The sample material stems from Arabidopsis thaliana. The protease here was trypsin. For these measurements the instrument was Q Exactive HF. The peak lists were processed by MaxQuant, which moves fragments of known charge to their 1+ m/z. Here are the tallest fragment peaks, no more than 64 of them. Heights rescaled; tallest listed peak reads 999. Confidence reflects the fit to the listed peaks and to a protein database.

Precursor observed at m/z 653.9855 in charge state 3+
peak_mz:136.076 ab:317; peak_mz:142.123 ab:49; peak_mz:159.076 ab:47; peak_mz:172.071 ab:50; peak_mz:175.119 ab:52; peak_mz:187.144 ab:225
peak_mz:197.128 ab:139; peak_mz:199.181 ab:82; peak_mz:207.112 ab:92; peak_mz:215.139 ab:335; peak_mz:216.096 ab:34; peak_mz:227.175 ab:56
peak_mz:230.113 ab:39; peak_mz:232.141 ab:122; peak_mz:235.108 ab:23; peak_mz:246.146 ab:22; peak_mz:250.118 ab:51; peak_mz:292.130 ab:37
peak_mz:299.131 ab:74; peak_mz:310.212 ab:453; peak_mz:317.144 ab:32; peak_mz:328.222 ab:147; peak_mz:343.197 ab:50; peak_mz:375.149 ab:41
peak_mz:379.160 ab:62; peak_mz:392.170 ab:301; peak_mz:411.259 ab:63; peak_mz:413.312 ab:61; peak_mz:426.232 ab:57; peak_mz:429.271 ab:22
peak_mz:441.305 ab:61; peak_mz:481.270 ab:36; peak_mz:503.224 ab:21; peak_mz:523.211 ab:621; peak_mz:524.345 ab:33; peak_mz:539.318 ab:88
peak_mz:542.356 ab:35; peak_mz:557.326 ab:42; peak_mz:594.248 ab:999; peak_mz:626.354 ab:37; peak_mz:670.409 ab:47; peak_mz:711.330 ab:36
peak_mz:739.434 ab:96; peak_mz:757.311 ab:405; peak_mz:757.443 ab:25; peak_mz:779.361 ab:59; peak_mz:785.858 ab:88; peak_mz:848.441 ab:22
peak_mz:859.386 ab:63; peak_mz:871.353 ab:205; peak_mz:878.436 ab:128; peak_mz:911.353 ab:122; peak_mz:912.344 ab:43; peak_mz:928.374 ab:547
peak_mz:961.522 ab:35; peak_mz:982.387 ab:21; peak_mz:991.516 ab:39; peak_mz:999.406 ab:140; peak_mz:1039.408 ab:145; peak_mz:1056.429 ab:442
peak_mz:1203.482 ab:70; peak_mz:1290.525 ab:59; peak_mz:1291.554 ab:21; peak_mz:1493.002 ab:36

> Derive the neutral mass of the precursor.
With 1.00728 as the proton mass, (m/z − 1.00728) × 3 = 1958.935 Da.

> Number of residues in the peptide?
Residues: 19.

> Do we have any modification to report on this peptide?
Yes, carbamidomethylation on C17.

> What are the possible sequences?
ITIITGASFGAGNYAMC[+57.0215]GR (almost certain)

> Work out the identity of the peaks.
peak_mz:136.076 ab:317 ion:imm. Y; peak_mz:142.123 ab:49 ion:?; peak_mz:159.076 ab:47 ion:TG internal; peak_mz:172.071 ab:50 ion:GN internal; peak_mz:175.119 ab:52 ion:y1; peak_mz:187.144 ab:225 ion:a2
peak_mz:197.128 ab:139 ion:b2-H2O; peak_mz:199.181 ab:82 ion:II-CO internal; peak_mz:207.112 ab:92 ion:SF-CO internal; peak_mz:215.139 ab:335 ion:b2; peak_mz:216.096 ab:34 ion:GAS internal; peak_mz:227.175 ab:56 ion:II internal
peak_mz:230.113 ab:39 ion:TGA internal; peak_mz:232.141 ab:122 ion:y2; peak_mz:235.108 ab:23 ion:SF internal; peak_mz:246.146 ab:22 ion:?; peak_mz:250.118 ab:51 ion:?; peak_mz:292.130 ab:37 ion:SFG internal
peak_mz:299.131 ab:74 ion:?; peak_mz:310.212 ab:453 ion:b3-H2O; peak_mz:317.144 ab:32 ion:TGAS internal; peak_mz:328.222 ab:147 ion:b3; peak_mz:343.197 ab:50 ion:ITGA internal; peak_mz:375.149 ab:41 ion:y3-NH3
peak_mz:379.160 ab:62 ion:y6^2; peak_mz:392.170 ab:301 ion:y3; peak_mz:411.259 ab:63 ion:?; peak_mz:413.312 ab:61 ion:a4; peak_mz:426.232 ab:57 ion:?; peak_mz:429.271 ab:22 ion:TIIT internal
peak_mz:441.305 ab:61 ion:b4; peak_mz:481.270 ab:36 ion:?; peak_mz:503.224 ab:21 ion:?; peak_mz:523.211 ab:621 ion:y4; peak_mz:524.345 ab:33 ion:b5-H2O; peak_mz:539.318 ab:88 ion:?
peak_mz:542.356 ab:35 ion:b5; peak_mz:557.326 ab:42 ion:?; peak_mz:594.248 ab:999 ion:y5; peak_mz:626.354 ab:37 ion:?; peak_mz:670.409 ab:47 ion:b7; peak_mz:711.330 ab:36 ion:?
peak_mz:739.434 ab:96 ion:b8-H2O; peak_mz:757.311 ab:405 ion:y6; peak_mz:757.443 ab:25 ion:b8; peak_mz:779.361 ab:59 ion:?; peak_mz:785.858 ab:88 ion:?; peak_mz:848.441 ab:22 ion:?
peak_mz:859.386 ab:63 ion:?; peak_mz:871.353 ab:205 ion:y7; peak_mz:878.436 ab:128 ion:?; peak_mz:911.353 ab:122 ion:y8-NH3; peak_mz:912.344 ab:43 ion:?; peak_mz:928.374 ab:547 ion:y8
peak_mz:961.522 ab:35 ion:b10; peak_mz:982.387 ab:21 ion:y9-NH3; peak_mz:991.516 ab:39 ion:?; peak_mz:999.406 ab:140 ion:y9; peak_mz:1039.408 ab:145 ion:y10-NH3; peak_mz:1056.429 ab:442 ion:y10
peak_mz:1203.482 ab:70 ion:?; peak_mz:1290.525 ab:59 ion:y12; peak_mz:1291.554 ab:21 ion:?; peak_mz:1493.002 ab:36 ion:?

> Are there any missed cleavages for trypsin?
There are none.

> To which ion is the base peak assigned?
Assignment for m/z 594.248: y5, i.e. the last 5 residues (AMCGR), charge 1+.